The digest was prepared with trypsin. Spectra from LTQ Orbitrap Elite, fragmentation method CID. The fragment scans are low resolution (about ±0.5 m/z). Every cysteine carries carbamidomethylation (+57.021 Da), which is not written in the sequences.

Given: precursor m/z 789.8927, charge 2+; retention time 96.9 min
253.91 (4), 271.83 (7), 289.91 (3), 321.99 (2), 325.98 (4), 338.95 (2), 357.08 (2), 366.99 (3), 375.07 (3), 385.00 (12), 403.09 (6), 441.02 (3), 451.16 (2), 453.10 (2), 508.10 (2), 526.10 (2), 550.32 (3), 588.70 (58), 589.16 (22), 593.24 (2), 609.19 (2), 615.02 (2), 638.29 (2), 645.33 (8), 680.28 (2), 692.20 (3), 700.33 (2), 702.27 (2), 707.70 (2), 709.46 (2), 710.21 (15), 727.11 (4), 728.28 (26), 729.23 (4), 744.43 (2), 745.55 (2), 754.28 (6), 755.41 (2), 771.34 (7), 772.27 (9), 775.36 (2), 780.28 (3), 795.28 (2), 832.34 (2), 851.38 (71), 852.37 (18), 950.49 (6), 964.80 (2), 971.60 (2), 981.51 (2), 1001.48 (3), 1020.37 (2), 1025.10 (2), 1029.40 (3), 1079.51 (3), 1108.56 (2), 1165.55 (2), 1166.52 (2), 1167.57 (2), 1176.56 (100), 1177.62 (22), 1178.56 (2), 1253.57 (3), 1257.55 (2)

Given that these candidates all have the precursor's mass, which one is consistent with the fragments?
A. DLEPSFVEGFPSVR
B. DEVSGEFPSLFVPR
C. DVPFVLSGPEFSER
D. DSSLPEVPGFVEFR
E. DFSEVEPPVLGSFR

DSSLPEVPGFVEFR, choice D.

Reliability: 0.99
Fragment assignments:
b3: 289.91
a4: 375.07
b4-18: 385.00
b4: 403.09
y3: 451.16
y4: 550.32
y10^2: 588.70
y11^2: 645.33
y5-17: 680.28
b7-18: 710.21
b7: 728.28
b7 M+1: 729.23
y6: 754.28
y6 M+1: 755.41
y7: 851.38
y7 M+1: 852.37
y8: 950.49
a10: 1001.48
b10: 1029.40
y9: 1079.51
y10: 1176.56
y10 M+1: 1177.62
b12: 1257.55